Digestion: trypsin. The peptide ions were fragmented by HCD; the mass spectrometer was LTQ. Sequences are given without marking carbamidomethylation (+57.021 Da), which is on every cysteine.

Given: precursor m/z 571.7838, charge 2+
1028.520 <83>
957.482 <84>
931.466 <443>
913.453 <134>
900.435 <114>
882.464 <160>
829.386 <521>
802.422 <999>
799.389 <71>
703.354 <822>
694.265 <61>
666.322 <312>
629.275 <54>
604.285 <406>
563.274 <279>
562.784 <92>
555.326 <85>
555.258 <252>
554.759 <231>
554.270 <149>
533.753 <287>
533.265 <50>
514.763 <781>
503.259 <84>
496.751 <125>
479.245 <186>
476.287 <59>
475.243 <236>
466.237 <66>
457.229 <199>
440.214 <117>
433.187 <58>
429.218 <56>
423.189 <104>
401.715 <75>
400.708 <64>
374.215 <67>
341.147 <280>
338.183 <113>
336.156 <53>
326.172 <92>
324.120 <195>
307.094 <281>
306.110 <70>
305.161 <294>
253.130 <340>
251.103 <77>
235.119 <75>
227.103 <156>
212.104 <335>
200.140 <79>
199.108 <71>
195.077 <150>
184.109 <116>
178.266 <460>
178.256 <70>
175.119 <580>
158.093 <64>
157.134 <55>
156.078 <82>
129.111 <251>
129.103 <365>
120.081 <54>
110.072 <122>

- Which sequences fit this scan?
  NPEVVEHYR
Estimated confidence: confident
Other contenders: none close

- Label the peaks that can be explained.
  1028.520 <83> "y_8"
957.482 <84> "none"
931.466 <443> "y_7"
913.453 <134> "y_7-H2O"
900.435 <114> "none"
882.464 <160> "none"
829.386 <521> "none"
802.422 <999> "y_6"
799.389 <71> "none"
703.354 <822> "y_5"
694.265 <61> "none"
666.322 <312> "none"
629.275 <54> "none"
604.285 <406> "y_4"
563.274 <279> "prec-NH3(2+)"
562.784 <92> "prec-H2O(2+)"
555.326 <85> "none"
555.258 <252> "none"
554.759 <231> "none"
554.270 <149> "none"
533.753 <287> "none"
533.265 <50> "none"
514.763 <781> "y_8(2+)"
503.259 <84> "none"
496.751 <125> "none"
479.245 <186> "none"
476.287 <59> "none"
475.243 <236> "y_3"
466.237 <66> "y_7(2+)"
457.229 <199> "y_7-H2O(2+)"
440.214 <117> "b_4"
433.187 <58> "none"
429.218 <56> "none"
423.189 <104> "b_4-NH3"
401.715 <75> "y_6(2+)"
400.708 <64> "none"
374.215 <67> "none"
341.147 <280> "b_3"
338.183 <113> "y_2"
336.156 <53> "none"
326.172 <92> "internal-PEV"
324.120 <195> "b_3-NH3"
307.094 <281> "none"
306.110 <70> "none"
305.161 <294> "none"
253.130 <340> "none"
251.103 <77> "none"
235.119 <75> "none"
227.103 <156> "internal-PE"
212.104 <335> "b_2"
200.140 <79> "none"
199.108 <71> "internal-PE-CO"
195.077 <150> "b_2-NH3"
184.109 <116> "a_2"
178.266 <460> "none"
178.256 <70> "none"
175.119 <580> "y_1"
158.093 <64> "y_1-NH3"
157.134 <55> "none"
156.078 <82> "none"
129.111 <251> "none"
129.103 <365> "none"
120.081 <54> "none"
110.072 <122> "immonium H"

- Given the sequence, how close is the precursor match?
  Theoretical m/z = 571.7831, thus error = +1.2 ppm.